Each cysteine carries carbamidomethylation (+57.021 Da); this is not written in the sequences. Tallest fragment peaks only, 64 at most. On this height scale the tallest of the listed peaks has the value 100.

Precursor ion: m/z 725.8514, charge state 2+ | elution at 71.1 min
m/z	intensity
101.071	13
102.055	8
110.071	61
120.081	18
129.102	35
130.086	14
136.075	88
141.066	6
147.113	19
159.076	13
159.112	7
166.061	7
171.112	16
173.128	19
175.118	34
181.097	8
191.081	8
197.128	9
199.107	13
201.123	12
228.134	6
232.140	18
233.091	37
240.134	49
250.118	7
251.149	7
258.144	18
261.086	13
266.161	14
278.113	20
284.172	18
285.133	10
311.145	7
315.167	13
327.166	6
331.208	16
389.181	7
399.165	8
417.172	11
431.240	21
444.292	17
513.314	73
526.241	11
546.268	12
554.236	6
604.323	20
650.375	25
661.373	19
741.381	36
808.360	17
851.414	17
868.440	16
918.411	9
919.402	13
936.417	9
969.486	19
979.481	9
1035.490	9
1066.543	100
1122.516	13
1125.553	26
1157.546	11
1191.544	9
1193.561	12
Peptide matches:
1. GTVASVQFDDFHK (prob. 99%)
Mods: none; Theoretical neutral mass: 1449.6888 Da; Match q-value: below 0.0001; Neutral mass: 1449.688 Da
Assignments:
mz,ion
147.113,y1
284.172,y2
431.240,y3
546.268,y4
808.360,y6
936.417,y7
1035.490,y8
1122.516,y9
1193.561,y10
159.076,b2
258.144,b3
129.102,y1-H2O
130.086,y1-NH3
266.161,y2-H2O
918.411,y7-H2O
919.402,y7-NH3
141.066,b2-H2O
240.134,b3-H2O
315.167,internal SVQ
101.071,imm Q
110.071,imm H
120.081,imm F

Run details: Taxonomy: Schistosoma mansoni. Sample conditions: material: male head; time: adult, 45 days after mouse infection; sex: male. Digested with trypsin.